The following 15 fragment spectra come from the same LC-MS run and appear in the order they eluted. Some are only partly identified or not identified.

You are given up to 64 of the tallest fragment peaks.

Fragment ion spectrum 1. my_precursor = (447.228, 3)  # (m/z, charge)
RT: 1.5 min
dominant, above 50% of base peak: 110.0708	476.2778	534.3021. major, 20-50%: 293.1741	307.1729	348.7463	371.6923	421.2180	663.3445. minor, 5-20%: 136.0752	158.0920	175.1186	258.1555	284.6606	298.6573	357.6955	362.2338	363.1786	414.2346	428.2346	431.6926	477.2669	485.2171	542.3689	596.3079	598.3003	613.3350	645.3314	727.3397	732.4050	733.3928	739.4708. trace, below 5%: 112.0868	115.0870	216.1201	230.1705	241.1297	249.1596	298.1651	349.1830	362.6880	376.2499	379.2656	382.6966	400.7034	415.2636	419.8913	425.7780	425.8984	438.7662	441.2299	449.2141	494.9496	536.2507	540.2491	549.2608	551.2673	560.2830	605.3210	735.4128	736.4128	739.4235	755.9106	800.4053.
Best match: [TMTpro]-GNHELYM[Oxidation]R 0.99
Calculated monoisotopic mass: 1338.6675 Da
Share of listed intensity explained: 67%
Measured neutral mass: 1338.662 Da
Assignments: {"110.0708": "imm. H", "112.0868": "imm. R-NH3", "136.0752": "imm. Y", "158.0920": "y(1)-NH3", "175.1186": "y(1)", "258.1555": "y(2)-CH4SO", "298.1651": "b(3)-H2O++", "298.6573": "b(3)-NH3++", "307.1729": "b(3)++", "362.2338": "b(1)", "362.6880": "b(4)-H2O++", "363.1786": "b(4)-NH3++", "371.6923": "b(4)++", "421.2180": "y(3)-CH4SO", "425.8984": "prec-CH4SO+++", "428.2346": "b(5)++", "441.2299": "prec-H2O+++", "476.2778": "b(2)", "485.2171": "y(3)", "534.3021": "y(4)-CH4SO", "596.3079": "b(3)-NH3", "598.3003": "y(4)", "613.3350": "b(3)", "663.3445": "y(5)-CH4SO", "727.3397": "y(5)", "800.4053": "y(6)-CH4SO"}

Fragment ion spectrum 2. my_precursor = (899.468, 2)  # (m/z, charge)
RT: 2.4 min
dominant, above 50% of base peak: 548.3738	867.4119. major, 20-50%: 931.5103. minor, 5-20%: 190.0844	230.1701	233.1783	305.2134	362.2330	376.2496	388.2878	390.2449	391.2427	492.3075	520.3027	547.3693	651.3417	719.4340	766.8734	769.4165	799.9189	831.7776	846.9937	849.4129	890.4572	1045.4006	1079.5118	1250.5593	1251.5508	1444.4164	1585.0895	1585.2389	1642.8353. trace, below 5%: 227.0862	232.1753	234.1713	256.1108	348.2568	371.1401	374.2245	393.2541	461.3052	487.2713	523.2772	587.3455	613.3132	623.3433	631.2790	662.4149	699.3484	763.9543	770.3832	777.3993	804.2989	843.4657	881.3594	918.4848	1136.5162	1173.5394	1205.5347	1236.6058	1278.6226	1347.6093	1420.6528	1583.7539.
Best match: [TMTpro]-GGTMTDPDGNPK[TMTpro] 0.99
Calculated monoisotopic mass: 1796.9224 Da
Share of listed intensity explained: 56%
Measured neutral mass: 1796.921 Da
Assignments: {"305.2134": "whole tag", "362.2330": "b(1)", "492.3075": "a(3)", "520.3027": "b(3)", "548.3738": "y(2)", "623.3433": "a(4)", "651.3417": "b(4)", "662.4149": "y(3)", "719.4340": "y(4)", "849.4129": "b(6)-H2O", "867.4119": "b(6)", "890.4572": "prec-H2O++", "931.5103": "y(6)", "1079.5118": "b(8)", "1136.5162": "b(9)", "1250.5593": "b(10)", "1278.6226": "y(9)", "1347.6093": "b(11)"}

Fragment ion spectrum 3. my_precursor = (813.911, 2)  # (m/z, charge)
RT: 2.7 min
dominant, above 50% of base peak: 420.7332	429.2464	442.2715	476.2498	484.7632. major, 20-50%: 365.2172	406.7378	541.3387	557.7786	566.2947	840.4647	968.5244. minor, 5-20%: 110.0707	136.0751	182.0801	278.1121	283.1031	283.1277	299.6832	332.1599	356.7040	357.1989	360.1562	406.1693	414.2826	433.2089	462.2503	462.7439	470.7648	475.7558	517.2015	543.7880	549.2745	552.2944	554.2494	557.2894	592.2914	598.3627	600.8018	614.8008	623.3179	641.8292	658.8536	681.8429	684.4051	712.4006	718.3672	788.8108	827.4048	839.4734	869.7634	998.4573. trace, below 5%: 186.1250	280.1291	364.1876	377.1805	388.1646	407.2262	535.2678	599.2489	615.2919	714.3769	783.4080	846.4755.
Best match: [TMTpro]-HVGNQQYNVTY 0.99
Calculated monoisotopic mass: 1625.8123 Da
Share of listed intensity explained: 63%
From protein: Filamin-B (FLNB, O75369)
Measured neutral mass: 1625.807 Da
Assignments: {"110.0707": "imm. H", "136.0751": "imm. Y", "182.0801": "y(1)", "278.1121": "int YN", "283.1277": "y(2)", "364.1876": "y(3)-H2O", "377.1805": "int YNV", "406.1693": "int QYN", "414.2826": "a(1)", "420.7332": "b(5)++", "442.2715": "b(1)", "475.7558": "b(6)-H2O++", "476.2498": "b(6)-NH3++", "484.7632": "b(6)++", "541.3387": "b(2)", "557.2894": "b(7)-H2O++", "557.7786": "b(7)-NH3++", "566.2947": "b(7)++", "598.3627": "b(3)", "614.8008": "b(8)-NH3++", "623.3179": "b(8)++", "684.4051": "a(4)", "712.4006": "b(4)", "714.3769": "b(10)-H2O++", "840.4647": "b(5)", "968.5244": "b(6)"}

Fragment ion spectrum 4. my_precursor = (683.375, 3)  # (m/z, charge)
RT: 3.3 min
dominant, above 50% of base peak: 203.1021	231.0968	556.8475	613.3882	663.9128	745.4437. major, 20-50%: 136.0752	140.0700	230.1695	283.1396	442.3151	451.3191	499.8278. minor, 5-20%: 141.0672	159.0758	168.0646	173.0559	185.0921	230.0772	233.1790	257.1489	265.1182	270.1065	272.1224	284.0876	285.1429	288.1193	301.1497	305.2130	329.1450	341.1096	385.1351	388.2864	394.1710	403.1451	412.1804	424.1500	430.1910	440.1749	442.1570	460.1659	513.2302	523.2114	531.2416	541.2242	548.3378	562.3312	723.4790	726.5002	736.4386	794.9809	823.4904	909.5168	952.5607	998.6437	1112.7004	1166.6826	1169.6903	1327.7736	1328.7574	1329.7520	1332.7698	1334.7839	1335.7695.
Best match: TEGDGVYTLNDK[TMTpro]K[TMTpro] 0.99
Calculated monoisotopic mass: 2047.1083 Da
Share of listed intensity explained: 66%
Measured neutral mass: 2047.103 Da
Assignments: {"136.0752": "imm. Y", "173.0559": "int GD", "203.1021": "a(2)", "230.0772": "int ND", "231.0968": "b(2)", "265.1182": "int YT", "270.1065": "b(3)-H2O", "272.1224": "int DGV", "288.1193": "b(3)", "305.2130": "whole tag", "329.1450": "int GDGV", "385.1351": "b(4)-H2O", "403.1451": "b(4)", "442.1570": "b(5)-H2O", "442.3151": "y(2)++", "451.3191": "y(1)", "460.1659": "b(5)", "499.8278": "y(3)++", "541.2242": "b(6)-H2O", "548.3378": "y(4)-NH3++", "556.8475": "y(4)++", "613.3882": "y(5)++", "663.9128": "y(6)++", "736.4386": "y(7)-H2O++", "745.4437": "y(7)++", "794.9809": "y(8)++", "823.4904": "y(9)++", "909.5168": "y(11)++", "998.6437": "y(3)", "1112.7004": "y(4)"}

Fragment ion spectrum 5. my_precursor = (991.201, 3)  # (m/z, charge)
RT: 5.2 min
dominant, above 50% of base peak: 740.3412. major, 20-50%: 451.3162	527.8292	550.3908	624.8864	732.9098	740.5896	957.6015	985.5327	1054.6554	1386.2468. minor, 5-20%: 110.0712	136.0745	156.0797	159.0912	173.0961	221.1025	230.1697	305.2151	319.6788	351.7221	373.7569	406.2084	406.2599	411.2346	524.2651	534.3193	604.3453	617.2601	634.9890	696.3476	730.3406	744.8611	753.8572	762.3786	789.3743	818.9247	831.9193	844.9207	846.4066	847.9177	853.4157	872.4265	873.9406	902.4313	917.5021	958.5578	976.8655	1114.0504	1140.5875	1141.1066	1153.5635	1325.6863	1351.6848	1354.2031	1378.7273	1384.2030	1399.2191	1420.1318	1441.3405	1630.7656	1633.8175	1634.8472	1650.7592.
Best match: [TMTpro]-AGTRTDSREDEISPPPPNPVVK[TMTpro] via the M+1 peak 0.60
Measured neutral mass: 2970.581 Da (M+1 peak)
Assignments: {"305.2151": "whole tag", "373.7569": "y(4)++", "406.2084": "int PPPN", "451.3162": "y(1)", "527.8292": "y(7)++", "534.3193": "b(3)", "550.3908": "y(2)", "604.3453": "int PPNPVV", "624.8864": "y(9)++", "853.4157": "b(13)-NH3++", "957.6015": "y(6)", "1054.6554": "y(7)", "1141.1066": "y(18)++"}

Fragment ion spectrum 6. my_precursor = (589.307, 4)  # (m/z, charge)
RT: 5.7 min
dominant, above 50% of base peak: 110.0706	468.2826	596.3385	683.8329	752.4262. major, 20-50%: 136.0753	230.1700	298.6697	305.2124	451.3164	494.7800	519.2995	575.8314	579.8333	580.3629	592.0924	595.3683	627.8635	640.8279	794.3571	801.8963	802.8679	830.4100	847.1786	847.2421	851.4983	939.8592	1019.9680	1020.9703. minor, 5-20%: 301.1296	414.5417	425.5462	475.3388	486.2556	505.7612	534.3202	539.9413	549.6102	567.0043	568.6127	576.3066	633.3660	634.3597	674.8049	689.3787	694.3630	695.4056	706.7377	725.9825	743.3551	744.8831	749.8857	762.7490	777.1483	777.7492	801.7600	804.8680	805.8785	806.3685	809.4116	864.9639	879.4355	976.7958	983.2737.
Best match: [TMTpro]-YQVGVHYELTEEEK[TMTpro], carrying a sodium ion in place of a proton (+21.982 Da) at an undetermined site 0.90
From protein: Cytoplasmic dynein 1 heavy chain 1 (DYNC1H1, Q14204)
Measured neutral mass: 2353.199 Da
Assignments: {"110.0706": "imm. H", "136.0753": "imm. Y", "301.1296": "int HY", "305.2124": "whole tag", "451.3164": "y(1)", "468.2826": "b(1)", "494.7800": "b(6)++", "576.3066": "b(7)++", "580.3629": "y(2)", "596.3385": "b(2)", "640.8279": "b(8)++", "683.8329": "y(8)++", "695.4056": "b(3)", "743.3551": "y(9)-H2O++", "752.4262": "b(4)", "801.8963": "y(10)++", "830.4100": "y(11)++", "851.4983": "b(5)", "879.4355": "b(12)-NH3++"}

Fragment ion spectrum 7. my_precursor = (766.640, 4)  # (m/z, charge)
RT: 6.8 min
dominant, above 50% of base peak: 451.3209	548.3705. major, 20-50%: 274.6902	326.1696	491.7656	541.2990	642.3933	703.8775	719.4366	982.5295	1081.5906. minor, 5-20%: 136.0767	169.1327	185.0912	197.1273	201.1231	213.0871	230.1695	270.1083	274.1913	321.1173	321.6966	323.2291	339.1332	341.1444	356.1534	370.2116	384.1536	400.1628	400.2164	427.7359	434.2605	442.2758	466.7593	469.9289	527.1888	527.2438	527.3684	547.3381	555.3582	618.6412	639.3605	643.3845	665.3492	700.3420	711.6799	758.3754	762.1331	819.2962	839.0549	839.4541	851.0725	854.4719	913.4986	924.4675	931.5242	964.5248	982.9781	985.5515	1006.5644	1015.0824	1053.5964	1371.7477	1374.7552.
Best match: [TMTpro]-HISPDQVPVEYGGTMTDPDGNPK[TMTpro] via the M+1 peak 0.99
Calculated monoisotopic mass: 3061.5312 Da
Share of listed intensity explained: 71%
From protein: SEC14-like protein 2 (SEC14L2, O76054)
Measured neutral mass: 3062.531 Da (M+1 peak)
Assignments: {"136.0767": "imm. Y", "169.1327": "int VP-CO", "185.0912": "int SP", "197.1273": "int VP", "201.1231": "int IS", "213.0871": "int PD", "270.1083": "int PDG", "274.6902": "y(2)++", "321.6966": "b(3)++", "326.1696": "int PVE", "341.1444": "int PDQ", "384.1536": "int PDGN", "427.7359": "b(5)++", "442.2758": "b(1)", "451.3209": "y(1)", "491.7656": "b(6)++", "527.3684": "a(2)", "541.2990": "b(7)++", "548.3705": "y(2)", "555.3582": "b(2)", "639.3605": "b(9)++", "642.3933": "b(3)", "703.8775": "b(10)++", "719.4366": "y(4)", "762.1331": "prec-NH3++++", "854.4719": "b(5)", "913.4986": "y(6)-H2O", "931.5242": "y(6)", "964.5248": "b(6)-H2O", "982.5295": "b(6)", "982.9781": "y(16)-NH3++", "1053.5964": "a(7)", "1081.5906": "b(7)"}

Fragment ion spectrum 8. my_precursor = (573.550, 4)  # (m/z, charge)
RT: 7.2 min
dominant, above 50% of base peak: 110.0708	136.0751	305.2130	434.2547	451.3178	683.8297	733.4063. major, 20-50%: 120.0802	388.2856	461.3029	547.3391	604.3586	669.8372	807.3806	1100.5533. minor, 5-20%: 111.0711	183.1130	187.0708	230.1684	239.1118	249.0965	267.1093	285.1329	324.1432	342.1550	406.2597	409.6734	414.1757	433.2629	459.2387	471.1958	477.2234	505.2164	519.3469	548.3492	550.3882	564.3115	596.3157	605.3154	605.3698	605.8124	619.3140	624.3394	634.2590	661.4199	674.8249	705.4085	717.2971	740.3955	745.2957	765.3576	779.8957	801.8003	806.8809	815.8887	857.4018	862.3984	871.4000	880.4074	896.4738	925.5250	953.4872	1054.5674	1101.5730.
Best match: [TMTpro]-ELGEYGFHEYTE[Dehydrated]VK[TMTpro] 0.40; [TMTpro]-ELGEYGFHEYT[Dehydrated]EVK[TMTpro] 0.40
From protein: Aldehyde dehydrogenase 1A1 (ALDH1A1, P00352)
Measured neutral mass: 2290.171 Da
Assignments for the first candidate: {"110.0708": "imm. H", "120.0802": "imm. F", "136.0751": "imm. Y", "187.0708": "int GE", "239.1118": "int HE-CO", "249.0965": "int HE-H2O", "267.1093": "int HE", "285.1329": "int FH", "305.2130": "whole tag", "342.1550": "int GFH", "406.2597": "a(1)", "414.1757": "int FHE", "434.2547": "b(1)", "451.3178": "y(1)", "471.1958": "int GFHE", "505.2164": "int YGFH", "519.3469": "a(2)", "547.3391": "b(2)", "550.3882": "y(2)", "596.3157": "y(7)++", "604.3586": "b(3)", "619.3140": "b(8)++", "661.4199": "y(3)", "674.8249": "b(9)-H2O++", "683.8297": "b(9)++", "705.4085": "a(4)", "733.4063": "b(4)", "765.3576": "b(10)++", "779.8957": "y(10)++", "806.8809": "b(11)-H2O++", "815.8887": "b(11)++", "862.3984": "b(12)-H2O++", "871.4000": "b(12)++", "896.4738": "b(5)", "925.5250": "y(5)", "953.4872": "b(6)", "1054.5674": "y(6)", "1100.5533": "b(7)"}

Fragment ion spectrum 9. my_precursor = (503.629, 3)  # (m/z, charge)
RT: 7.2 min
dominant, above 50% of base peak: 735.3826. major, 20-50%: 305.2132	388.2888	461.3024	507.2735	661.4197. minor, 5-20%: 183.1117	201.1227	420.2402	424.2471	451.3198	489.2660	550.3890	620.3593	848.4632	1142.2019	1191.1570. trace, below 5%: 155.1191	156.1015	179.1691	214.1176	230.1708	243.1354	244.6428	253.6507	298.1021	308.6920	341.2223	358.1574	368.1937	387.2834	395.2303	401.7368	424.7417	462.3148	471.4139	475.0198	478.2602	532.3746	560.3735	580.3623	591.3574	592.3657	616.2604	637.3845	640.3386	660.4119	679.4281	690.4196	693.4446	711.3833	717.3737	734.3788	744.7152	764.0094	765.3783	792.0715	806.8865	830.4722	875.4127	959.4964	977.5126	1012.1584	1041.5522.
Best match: [TMTpro]-DSLDIE[Dehydrated]VK[TMTpro] 0.90
Calculated monoisotopic mass: 1507.8743 Da
Share of listed intensity explained: 61%
Measured neutral mass: 1507.865 Da
Assignments: {"183.1117": "int SL-H2O", "201.1227": "int SL", "305.2132": "whole tag", "420.2402": "b(1)", "451.3198": "y(1)", "489.2660": "b(2)-H2O", "507.2735": "b(2)", "532.3746": "y(2)-H2O", "550.3890": "y(2)", "592.3657": "a(3)", "620.3593": "b(3)", "661.4197": "y(3)", "717.3737": "b(4)-H2O", "735.3826": "b(4)", "848.4632": "b(5)", "959.4964": "b(6)"}

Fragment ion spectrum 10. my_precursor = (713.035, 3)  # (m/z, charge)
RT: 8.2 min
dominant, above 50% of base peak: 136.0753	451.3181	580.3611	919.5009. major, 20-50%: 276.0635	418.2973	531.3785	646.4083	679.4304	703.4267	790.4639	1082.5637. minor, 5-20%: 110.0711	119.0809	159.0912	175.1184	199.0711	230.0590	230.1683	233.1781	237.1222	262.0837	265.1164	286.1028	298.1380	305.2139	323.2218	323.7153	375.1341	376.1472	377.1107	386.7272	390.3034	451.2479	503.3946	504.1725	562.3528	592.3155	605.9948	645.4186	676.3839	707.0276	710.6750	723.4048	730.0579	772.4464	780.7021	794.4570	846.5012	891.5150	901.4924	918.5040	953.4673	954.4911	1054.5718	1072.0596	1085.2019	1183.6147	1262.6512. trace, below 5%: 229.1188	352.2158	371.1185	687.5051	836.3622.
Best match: [TMTpro]-LLDGSEYTC[Carbamidomethyl]DVEK[TMTpro] 0.99
Calculated monoisotopic mass: 2136.0906 Da
Share of listed intensity explained: 74%
From protein: Band 4.1-like protein 3 (EPB41L3, Q9Y2J2)
Measured neutral mass: 2136.083 Da
Assignments: {"136.0753": "imm. Y", "229.1188": "int LD", "237.1222": "int YT-CO", "262.0837": "int TC[Carbamidomethyl]", "265.1164": "int YT", "276.0635": "int C[Carbamidomethyl]D", "305.2139": "whole tag", "375.1341": "int C[Carbamidomethyl]DV", "377.1107": "int TC[Carbamidomethyl]D", "390.3034": "a(1)", "418.2973": "b(1)", "451.3181": "y(1)", "504.1725": "int C[Carbamidomethyl]DVE", "531.3785": "b(2)", "562.3528": "y(2)-H2O", "580.3611": "y(2)", "646.4083": "b(3)", "679.4304": "y(3)", "703.4267": "b(4)", "707.0276": "prec-H2O+++", "772.4464": "b(5)-H2O", "790.4639": "b(5)", "794.4570": "y(4)", "901.4924": "b(6)-H2O", "919.5009": "b(6)", "954.4911": "y(5)", "1054.5718": "a(7)", "1082.5637": "b(7)", "1183.6147": "b(8)"}

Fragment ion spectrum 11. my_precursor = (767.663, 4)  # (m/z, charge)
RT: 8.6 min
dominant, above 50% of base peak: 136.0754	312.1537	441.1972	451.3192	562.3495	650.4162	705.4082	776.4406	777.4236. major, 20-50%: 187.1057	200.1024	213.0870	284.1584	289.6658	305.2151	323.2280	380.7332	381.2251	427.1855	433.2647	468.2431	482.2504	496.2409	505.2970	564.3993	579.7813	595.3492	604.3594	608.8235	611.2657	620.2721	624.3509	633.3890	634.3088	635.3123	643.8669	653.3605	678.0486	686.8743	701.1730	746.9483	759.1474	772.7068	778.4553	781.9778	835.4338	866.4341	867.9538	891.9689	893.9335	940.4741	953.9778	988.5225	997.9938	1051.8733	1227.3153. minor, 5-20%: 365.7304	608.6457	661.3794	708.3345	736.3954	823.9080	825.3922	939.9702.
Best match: [TMTpro]-AEVTAPDVEVSLPSM[Oxidation]EVDVQAQK[TMTpro] via the M+1 peak 0.60; [TMTpro]-AEVTAPDVEVSLP[Oxidation]SMEVDVQAQK[TMTpro] via the M+1 peak 0.20
Measured neutral mass: 3066.623 Da (M+1 peak)
Assignments for the first candidate: {"305.2151": "whole tag", "312.1537": "int PDV", "381.2251": "y(4)-NH3++", "441.1972": "int PDVE", "451.3192": "y(1)", "505.2970": "b(2)", "562.3495": "y(2)-NH3", "604.3594": "b(3)", "633.3890": "y(3)-NH3", "650.4162": "y(3)", "705.4082": "b(4)", "776.4406": "b(5)", "867.9538": "y(13)-NH3++", "988.5225": "b(7)"}

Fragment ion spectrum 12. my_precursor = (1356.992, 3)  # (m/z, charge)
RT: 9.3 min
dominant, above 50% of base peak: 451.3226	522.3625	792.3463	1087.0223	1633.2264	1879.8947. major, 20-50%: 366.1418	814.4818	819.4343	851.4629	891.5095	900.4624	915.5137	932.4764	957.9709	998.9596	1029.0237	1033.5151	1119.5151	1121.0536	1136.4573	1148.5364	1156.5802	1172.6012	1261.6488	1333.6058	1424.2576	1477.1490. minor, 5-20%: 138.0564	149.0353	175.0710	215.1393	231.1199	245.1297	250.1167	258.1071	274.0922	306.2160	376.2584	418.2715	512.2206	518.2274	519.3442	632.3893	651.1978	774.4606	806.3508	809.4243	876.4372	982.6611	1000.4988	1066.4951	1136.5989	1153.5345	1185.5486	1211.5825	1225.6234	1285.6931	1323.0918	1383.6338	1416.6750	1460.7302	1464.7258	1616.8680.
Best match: [TMTpro]-C[Carbamidomethyl]K[TMTpro]LEEM[Oxidation]GFQDSDGDSQPFSLQETYEAK[TMTpro] via the M+1 peak 0.55
Measured neutral mass: 4067.954 Da (M+1 peak)
Assignments: {"451.3226": "y(1)", "522.3625": "y(2)", "915.5137": "y(5)", "1153.5345": "b(15)-H2O++", "1172.6012": "y(7)", "1285.6931": "y(8)", "1383.6338": "b(19)-NH3++", "1616.8680": "y(11)"}

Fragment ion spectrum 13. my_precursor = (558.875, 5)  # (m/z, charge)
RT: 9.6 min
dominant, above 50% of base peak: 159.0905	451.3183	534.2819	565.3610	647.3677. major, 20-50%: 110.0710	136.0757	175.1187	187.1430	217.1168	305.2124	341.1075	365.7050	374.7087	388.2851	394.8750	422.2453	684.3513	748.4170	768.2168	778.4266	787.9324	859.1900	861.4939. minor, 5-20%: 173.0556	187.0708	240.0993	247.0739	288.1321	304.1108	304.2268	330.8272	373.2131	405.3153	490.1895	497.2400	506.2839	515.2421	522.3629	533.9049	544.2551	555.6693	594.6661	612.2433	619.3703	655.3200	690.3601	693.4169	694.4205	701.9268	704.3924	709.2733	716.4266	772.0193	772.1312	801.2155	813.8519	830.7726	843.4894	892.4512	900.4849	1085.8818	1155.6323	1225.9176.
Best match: [TMTpro]-DNLTLWTSDMQGDGEEQNK[TMTpro] via the M+1 peak 0.90
Calculated monoisotopic mass: 2788.3471 Da
Share of listed intensity explained: 39%
From protein: 14-3-3 protein epsilon (YWHAE, P62258)
Measured neutral mass: 2789.339 Da (M+1 peak)
Assignments: {"159.0905": "imm. W", "304.1108": "int TSD", "305.2124": "whole tag", "451.3183": "y(1)", "490.1895": "int WTSD", "506.2839": "a(2)", "534.2819": "b(2)", "565.3610": "y(2)", "619.3703": "a(3)", "647.3677": "b(3)", "693.4169": "y(3)", "694.4205": "y(3) isotope", "748.4170": "b(4)", "843.4894": "b(5)-H2O", "861.4939": "b(5)"}

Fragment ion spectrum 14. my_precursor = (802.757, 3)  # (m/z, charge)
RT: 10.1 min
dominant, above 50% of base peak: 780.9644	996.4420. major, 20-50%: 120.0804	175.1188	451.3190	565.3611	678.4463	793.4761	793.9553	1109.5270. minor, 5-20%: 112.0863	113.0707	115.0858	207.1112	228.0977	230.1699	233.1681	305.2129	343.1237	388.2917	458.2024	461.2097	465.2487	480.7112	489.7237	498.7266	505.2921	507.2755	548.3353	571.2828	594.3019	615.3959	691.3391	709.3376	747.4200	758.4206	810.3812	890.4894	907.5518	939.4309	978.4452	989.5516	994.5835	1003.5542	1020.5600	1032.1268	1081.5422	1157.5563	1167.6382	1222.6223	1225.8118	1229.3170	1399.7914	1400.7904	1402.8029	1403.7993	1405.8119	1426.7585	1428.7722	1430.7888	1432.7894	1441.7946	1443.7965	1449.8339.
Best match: [TMTpro]-SDSDTEGLLFSRDLNK[TMTpro] via the M+1 peak 0.90
Calculated monoisotopic mass: 2404.2731 Da
Share of listed intensity explained: 41%
From protein: Band 4.1-like protein 1 (EPB41L1, Q9H4G0)
Measured neutral mass: 2405.249 Da (M+1 peak)
Assignments: {"112.0863": "imm. R-NH3", "120.0804": "imm. F", "305.2129": "whole tag", "451.3190": "y(1)", "507.2755": "b(2)", "548.3353": "y(2)-NH3", "565.3611": "y(2)", "594.3019": "b(3)", "678.4463": "y(3)", "709.3376": "b(4)", "793.4761": "y(4)", "810.3812": "b(5)", "939.4309": "b(6)", "978.4452": "b(7)-H2O", "996.4420": "b(7)", "1109.5270": "b(8)", "1222.6223": "b(9)", "1449.8339": "y(10)-NH3"}

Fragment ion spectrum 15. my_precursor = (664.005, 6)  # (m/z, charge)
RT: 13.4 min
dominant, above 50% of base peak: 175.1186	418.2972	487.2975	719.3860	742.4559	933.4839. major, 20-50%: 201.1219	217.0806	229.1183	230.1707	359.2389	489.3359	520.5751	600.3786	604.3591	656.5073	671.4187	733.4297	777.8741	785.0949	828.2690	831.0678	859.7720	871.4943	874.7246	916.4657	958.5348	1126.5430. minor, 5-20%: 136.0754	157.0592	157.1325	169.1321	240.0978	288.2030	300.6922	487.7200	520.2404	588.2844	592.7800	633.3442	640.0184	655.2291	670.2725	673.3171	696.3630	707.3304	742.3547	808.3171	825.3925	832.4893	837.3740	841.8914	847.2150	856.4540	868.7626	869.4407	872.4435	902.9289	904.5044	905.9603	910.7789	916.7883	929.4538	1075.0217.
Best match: [TMTpro]-LADDVDLEQVANETHGHVGADLAALC[Carbamidomethyl]SEAALQAIR via the M+2 peak 0.99
Calculated monoisotopic mass: 3975.9921 Da
Share of listed intensity explained: 53%
From protein: Transitional endoplasmic reticulum ATPase (VCP, P55072)
Measured neutral mass: 3977.986 Da (M+2 peak)
Assignments: {"175.1186": "y(1)", "201.1219": "int DL-CO", "217.0806": "int SE", "229.1183": "int DL", "288.2030": "y(2)", "300.6922": "y(5)++", "359.2389": "y(3)", "418.2972": "b(1)", "487.2975": "y(4)", "489.3359": "b(2)", "600.3786": "y(5)", "604.3591": "b(3)", "671.4187": "y(6)", "719.3860": "b(4)", "742.4559": "y(7)", "831.0678": "b(21)+++", "868.7626": "b(22)+++", "871.4943": "y(8)", "933.4839": "b(6)", "958.5348": "y(9)", "1075.0217": "b(17)++", "1126.5430": "b(30)+++"}

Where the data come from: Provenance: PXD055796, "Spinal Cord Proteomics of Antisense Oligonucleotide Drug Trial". Sample organism: Homo sapiens. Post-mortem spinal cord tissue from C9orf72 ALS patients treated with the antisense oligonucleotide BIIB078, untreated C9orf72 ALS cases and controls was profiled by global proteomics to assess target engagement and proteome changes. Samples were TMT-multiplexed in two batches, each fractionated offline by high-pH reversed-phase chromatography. Urea lysis, LysC/trypsin digestion, HLB desalting, TMT labelling with a pooled internal standard per batch, high-pH reversed-phase offline fractionation, nano C18 180-min gradient, data-dependent HCD MS/MS on Orbitrap Astral. Sample details: run type: fraction series; material: spinal cord tissue; extract: high-pH reversed-phase peptide fraction; fraction: 62. The protein sample was treated with trypsin for digestion. Fragment spectra were generated by HCD and measured on Orbitrap Astral.